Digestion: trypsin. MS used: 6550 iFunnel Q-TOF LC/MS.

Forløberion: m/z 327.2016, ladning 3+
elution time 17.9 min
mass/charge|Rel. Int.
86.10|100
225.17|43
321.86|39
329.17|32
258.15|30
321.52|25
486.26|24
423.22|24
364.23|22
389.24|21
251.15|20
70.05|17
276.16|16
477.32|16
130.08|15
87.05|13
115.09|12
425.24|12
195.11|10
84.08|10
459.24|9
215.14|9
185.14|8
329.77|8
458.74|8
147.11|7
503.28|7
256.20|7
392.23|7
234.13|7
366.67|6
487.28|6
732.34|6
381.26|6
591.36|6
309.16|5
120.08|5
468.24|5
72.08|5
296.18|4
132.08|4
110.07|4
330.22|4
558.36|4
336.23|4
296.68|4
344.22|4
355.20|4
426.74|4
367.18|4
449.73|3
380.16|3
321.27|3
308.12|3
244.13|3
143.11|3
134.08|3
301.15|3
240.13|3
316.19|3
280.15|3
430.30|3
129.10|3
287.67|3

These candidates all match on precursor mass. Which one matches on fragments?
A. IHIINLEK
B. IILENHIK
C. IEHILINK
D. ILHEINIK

Final answer: A, IHIINLEK. Matching b and y ions: 9 for A, 1 for B, 1 for C and 2 for D.

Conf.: very high, 99%
Marked peaks: [(84.08, "K-NH3 immonium"), (86.10, "L/I immonium"), (87.05, "N immonium"), (110.07, "H immonium"), (147.11, "y1"), (251.15, "b2"), (258.15, "y2-H2O"), (276.16, "y2"), (287.67, "b5-NH3++"), (296.18, "b5++"), (321.52, "precursor-NH3+++"), (336.23, "a3"), (344.22, "b6-NH3++"), (364.23, "b3"), (389.24, "y3"), (425.24, "y7-NH3++"), (477.32, "b4"), (486.26, "y4-NH3"), (503.28, "y4"), (591.36, "b5")]